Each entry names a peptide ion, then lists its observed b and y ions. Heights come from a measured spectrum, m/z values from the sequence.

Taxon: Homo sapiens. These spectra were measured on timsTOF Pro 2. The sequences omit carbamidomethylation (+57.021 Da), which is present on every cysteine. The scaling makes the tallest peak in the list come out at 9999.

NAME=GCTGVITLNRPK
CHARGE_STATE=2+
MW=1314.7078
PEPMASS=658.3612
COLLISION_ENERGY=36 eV
# mz | norm. int. | assignment
319.11 | 6513 | b3
376.13 | 8681 | b4
475.20 | 3952 | b5
514.31 | 8525 | y4
588.28 | 6586 | b6
627.39 | 6513 | y5
689.33 | 7133 | b7
728.44 | 9765 | y6
841.53 | 9999 | y7
940.59 | 6513 | y8
997.62 | 2946 | y9
1072.56 | 2636 | b10
1098.66 | 3332 | y10

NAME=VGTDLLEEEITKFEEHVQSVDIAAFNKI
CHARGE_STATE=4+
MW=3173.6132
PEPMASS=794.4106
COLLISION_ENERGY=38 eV
# mz | norm. int. | assignment
260.20 | 3125 | y2
261.16 | 5278 | y4^2
373.17 | 5834 | b4
486.26 | 4235 | b5
521.31 | 6528 | y4
539.30 | 6738 | y10^2
592.35 | 6738 | y5
599.34 | 5693 | b6
603.33 | 2917 | y11^2
663.38 | 6249 | y6
776.47 | 1805 | y7
923.97 | 6318 | y16^2
935.96 | 4235 | b16^2
988.02 | 6528 | y17^2
990.56 | 2639 | y9
1038.54 | 7846 | y18^2
1077.59 | 2846 | y10
1095.08 | 5414 | y19^2
1142.57 | 6113 | b20^2
1159.60 | 5761 | y20^2
1200.08 | 9999 | b21^2
1200.60 | 3750 | b11
1256.63 | 5761 | b22^2

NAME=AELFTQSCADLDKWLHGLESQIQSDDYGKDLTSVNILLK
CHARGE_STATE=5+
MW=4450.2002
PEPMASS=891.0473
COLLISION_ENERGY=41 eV
# mz | norm. int. | assignment
243.69 | 643 | y4^2
314.17 | 5927 | b3
373.28 | 7572 | y3
461.24 | 7358 | b4
600.41 | 2715 | y5
622.38 | 6928 | y11^2
732.43 | 5712 | y13^2
786.51 | 5927 | y7
789.94 | 9999 | y14^2
847.45 | 7499 | y15^2
887.56 | 4570 | y8
890.97 | 9857 | y16^2
955.00 | 8359 | y17^2
958.45 | 6786 | b16^2
1011.54 | 5927 | y18^2
1075.57 | 3786 | y19^2
1115.67 | 3928 | y10
1119.09 | 7001 | y20^2
1151.54 | 4284 | b20^2
1183.61 | 4357 | y21^2
1240.15 | 7358 | y22^2